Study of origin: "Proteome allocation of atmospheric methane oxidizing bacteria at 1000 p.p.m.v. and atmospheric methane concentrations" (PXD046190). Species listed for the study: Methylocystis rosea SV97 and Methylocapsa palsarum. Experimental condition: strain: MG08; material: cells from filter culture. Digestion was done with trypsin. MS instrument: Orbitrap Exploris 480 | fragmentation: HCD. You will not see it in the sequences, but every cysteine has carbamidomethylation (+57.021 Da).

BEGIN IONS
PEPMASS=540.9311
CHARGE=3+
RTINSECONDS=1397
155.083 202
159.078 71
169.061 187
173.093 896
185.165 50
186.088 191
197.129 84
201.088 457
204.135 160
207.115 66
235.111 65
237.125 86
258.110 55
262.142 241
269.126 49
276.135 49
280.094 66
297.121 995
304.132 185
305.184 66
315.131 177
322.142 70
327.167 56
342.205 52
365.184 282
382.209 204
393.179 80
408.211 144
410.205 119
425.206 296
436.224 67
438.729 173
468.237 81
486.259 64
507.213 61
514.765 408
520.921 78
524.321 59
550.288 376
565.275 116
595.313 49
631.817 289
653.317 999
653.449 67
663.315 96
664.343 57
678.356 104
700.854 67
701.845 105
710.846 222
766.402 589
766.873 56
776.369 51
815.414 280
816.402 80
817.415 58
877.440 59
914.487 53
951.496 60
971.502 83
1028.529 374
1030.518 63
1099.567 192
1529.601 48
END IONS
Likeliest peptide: AEGTYAGGVHLEMTGK
Certainty: 99%
Alternatives: -
Error: +6.2 ppm | Explained intensity: 45% | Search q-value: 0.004 | From protein: Phospho-2-dehydro-3-deoxyheptonate aldolase (SAMN05444581_108110, A0A1I3ZQC1) | Residues: 386-401 | Measured neutral mass: 1619.771 Da | Peptide ends: one end was not made by the enzyme | Residues the ladder does not order: A1-E2, G15-K16
Peak assignments: a2 173.093, b2 201.088, y10 2+ 514.765, y11 2+ 550.288, y10 1028.529, y12 2+ 631.817, y7 815.414, y14 2+ 710.846, y11 1099.567, int AGG 186.088, int GTY-H2O 304.132, y2 204.135, y7 2+ 408.211, y5 565.275, y14-H2O 2+ 701.845, y6 678.356, y9 971.502, int GTYA 393.179, int GTY 322.142, y4 436.224, y3 305.184, y9 2+ 486.259, y15-NH3 2+ 766.873, b3 258.110, y8 914.487